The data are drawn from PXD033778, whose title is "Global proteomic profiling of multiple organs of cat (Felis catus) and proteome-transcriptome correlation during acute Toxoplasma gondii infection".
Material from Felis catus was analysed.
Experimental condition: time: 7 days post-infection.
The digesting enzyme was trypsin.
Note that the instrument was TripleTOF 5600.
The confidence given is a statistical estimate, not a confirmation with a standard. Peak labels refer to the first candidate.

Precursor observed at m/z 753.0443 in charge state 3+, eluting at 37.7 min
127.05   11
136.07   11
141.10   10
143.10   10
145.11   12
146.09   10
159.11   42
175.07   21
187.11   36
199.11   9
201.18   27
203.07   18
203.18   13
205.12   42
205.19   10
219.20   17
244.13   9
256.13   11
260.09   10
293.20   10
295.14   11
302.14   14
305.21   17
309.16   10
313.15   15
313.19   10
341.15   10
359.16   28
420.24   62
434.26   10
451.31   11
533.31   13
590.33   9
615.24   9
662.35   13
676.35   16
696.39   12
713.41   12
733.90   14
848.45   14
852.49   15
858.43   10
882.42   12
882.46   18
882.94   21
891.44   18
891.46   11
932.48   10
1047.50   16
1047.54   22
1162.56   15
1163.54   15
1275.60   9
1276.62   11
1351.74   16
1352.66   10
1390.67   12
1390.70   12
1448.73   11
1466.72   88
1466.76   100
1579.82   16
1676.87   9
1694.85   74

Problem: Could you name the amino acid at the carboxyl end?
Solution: V = valine.

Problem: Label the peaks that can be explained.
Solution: 205.12 [y2], 420.24 [b1], 696.39 [b3], 852.49 [b4], 1351.74 [b9], 1466.76 [b10], 1579.82 [b11], 1694.85 [b12], 891.44 [b13++], 187.11 [y2-H2O], 302.14 [y3-H2O], 359.16 [y4-H2O], 1448.73 [b10-H2O], 1676.87 [b12-H2O], 882.94 [b13-NH3++], 932.48 [b14-NH3++], 260.09 [internal GDS], 136.07 [imm Y]

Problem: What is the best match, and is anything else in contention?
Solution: [iTRAQ8plex]-DLYRPLSSDDLDSVGDSV
Conf.: 0.99

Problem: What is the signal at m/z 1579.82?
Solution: What appears at m/z 1579.82 is b11, namely the first 11 residues (DLYRPLSSDDL), charge 1+.

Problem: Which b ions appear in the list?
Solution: b1, b3, b4, b9, b10, b11, b12 and b13.

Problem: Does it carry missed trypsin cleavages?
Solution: None were missed.